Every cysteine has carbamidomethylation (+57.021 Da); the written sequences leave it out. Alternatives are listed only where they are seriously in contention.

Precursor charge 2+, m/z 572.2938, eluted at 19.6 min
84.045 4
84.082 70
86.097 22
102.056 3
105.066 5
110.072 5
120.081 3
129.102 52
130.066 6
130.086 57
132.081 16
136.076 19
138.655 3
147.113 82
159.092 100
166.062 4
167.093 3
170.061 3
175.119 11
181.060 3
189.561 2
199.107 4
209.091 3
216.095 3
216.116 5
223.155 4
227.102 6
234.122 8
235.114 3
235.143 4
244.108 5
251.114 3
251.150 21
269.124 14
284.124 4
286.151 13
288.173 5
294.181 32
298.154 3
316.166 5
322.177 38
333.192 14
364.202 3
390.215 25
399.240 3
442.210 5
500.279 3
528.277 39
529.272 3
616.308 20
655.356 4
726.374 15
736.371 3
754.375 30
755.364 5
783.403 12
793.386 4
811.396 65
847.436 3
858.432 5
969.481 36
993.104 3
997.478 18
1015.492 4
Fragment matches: 147.113 -> y(1)+ +K; 333.192 -> y(2)+ +W; 390.215 -> y(3)+ +G; 616.308 -> y(5)+ +PE; 858.432 -> y(7)+ +LE; 286.151 -> b(2)+ +ER; 399.240 -> b(3)+ +L; 528.277 -> b(4)+ +E; 754.375 -> b(6)+ +PE; 811.396 -> b(7)+ +G; 997.478 -> b(8)+ +W; 129.102 -> y(1)-H2O+; 130.086 -> y(1)-NH3+; 316.166 -> y(2)-NH3+; 269.124 -> b(2)-NH3+; 736.371 -> b(6)-H2O+; 793.386 -> b(7)-H2O+; 102.056 -> a(1)+; 726.374 -> a(6)+; 783.403 -> a(7)+; 969.481 -> a(8)+; 199.107 -> EP-CO internal; 209.091 -> EP-H2O internal; 216.116 -> GW-CO internal; 227.102 -> EP internal; 244.108 -> GW internal; 284.124 -> PEG internal; 84.045 -> imm E-H2O; 84.082 -> imm K-NH3; 86.097 -> imm L/I; 159.092 -> imm W
Top candidate: ERLEPEGWK
Assignment confidence: 0.99
Calculated mass: 1142.5720 Da
Precursor mass error: +0.9 ppm
Share of listed intensity explained: 75%
Cleavages seen: 6 of 8
Protein match: Branched-chain-amino-acid aminotransferase (SMACR_03391, A0A8S8ZV85)
Protein positions: 314-322
Precursor neutral mass: 1142.573 Da

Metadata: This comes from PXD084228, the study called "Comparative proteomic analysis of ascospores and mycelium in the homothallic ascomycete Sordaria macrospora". The sample comes from Sordaria macrospora. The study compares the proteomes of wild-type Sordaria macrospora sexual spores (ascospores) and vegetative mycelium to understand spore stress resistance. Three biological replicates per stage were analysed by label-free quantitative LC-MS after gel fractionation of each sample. Sample conditions: genotype: wild type; medium: SWG medium. The protease used was trypsin. These are HCD spectra acquired on Q Exactive HF.